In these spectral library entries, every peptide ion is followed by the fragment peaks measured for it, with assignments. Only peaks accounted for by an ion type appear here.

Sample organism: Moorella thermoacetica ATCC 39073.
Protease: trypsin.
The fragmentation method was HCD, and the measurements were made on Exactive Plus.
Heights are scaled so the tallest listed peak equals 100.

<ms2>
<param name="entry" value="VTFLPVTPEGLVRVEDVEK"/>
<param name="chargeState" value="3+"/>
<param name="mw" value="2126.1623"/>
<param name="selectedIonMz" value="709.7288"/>
<mz_array>147.113 169.133 173.128 183.113 197.128 201.123 221.128 233.164 249.123 258.144 261.159 276.155 298.176 330.180 348.191 375.223 685.369 735.892 785.427 824.948 833.952 890.496 1143.641 1369.730 1470.778</mz_array>
<intensity_array>14 37 15 22 39 23 6 19 11 8 6 7 34 94 18 16 38 43 9 9 100 9 8 46 12</intensity_array>
<ion>"y1" "PV-CO internal" "a2" "b2-H2O" "PV internal" "b2" "TF-CO internal" "FL-CO internal" "TF internal" "y2-H2O" "FL internal" "y2" "PVT internal" "b3-H2O" "b3" "y3" "y12++" "y13++" "y14++" "y15-H2O++" "y15++" "y16++" "y10" "y12" "y13"</ion>
</ms2>
Confidence in the match: high, 99%

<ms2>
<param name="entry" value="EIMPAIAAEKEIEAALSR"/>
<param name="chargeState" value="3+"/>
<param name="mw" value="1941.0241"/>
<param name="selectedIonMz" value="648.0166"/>
<mz_array>141.102 169.097 175.118 215.138 225.123 243.133 256.164 282.180 353.216 385.209 517.306 644.346 646.350 700.889 736.407 736.906 759.431 784.935 785.434 850.453 888.480 1016.572 1287.691</mz_array>
<intensity_array>26 44 36 100 19 48 35 23 24 19 24 43 28 29 19 20 19 47 54 19 29 24 23</intensity_array>
<ion>"PA-CO internal" "PA internal" "y1" "a2" "b2-H2O" "b2" "AIA internal" "PAI internal" "PAIA internal" "IAAE internal" "y5" "y12++" "y6" "y13++" "y14++" "y14++ 13C" "y7" "y15++" "y15++ 13C" "y16++" "y8" "y9" "y12"</ion>
</ms2>
Confidence in the match: high, 99%

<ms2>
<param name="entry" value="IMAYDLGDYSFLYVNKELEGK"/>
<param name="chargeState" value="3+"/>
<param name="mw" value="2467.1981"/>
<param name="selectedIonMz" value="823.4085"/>
<mz_array>175.090 186.123 201.123 203.084 204.134 207.112 217.136 229.117 235.107 245.131 279.096 286.139 315.166 316.168 333.176 350.133 401.165 446.260 481.173 575.305 703.397 795.413 817.441 881.436 916.507 937.977 995.495 1077.026 1079.571 1112.545 1192.656 1339.720 1426.763 1589.818 1761.866</mz_array>
<intensity_array>6 6 11 6 24 16 100 8 9 54 10 8 8 20 7 30 7 8 6 7 10 11 27 18 25 13 11 10 35 13 18 12 19 9 11</intensity_array>
<ion>"MA-CO internal" "y2-H2O" "DL-CO internal" "MA internal" "y2" "AY-CO internal" "a2" "DL internal" "AY internal" "b2" "YD internal" "DLG internal" "y3-H2O" "b3" "y3" "AYD internal" "DLGD internal" "y4" "MAYD internal" "y5" "y6" "y13++" "y7" "y15++" "y8" "y16++" "y17++" "y18++" "y9" "y19++" "y10" "y11" "y12" "y13" "y15"</ion>
</ms2>
Confidence in the match: high, 99%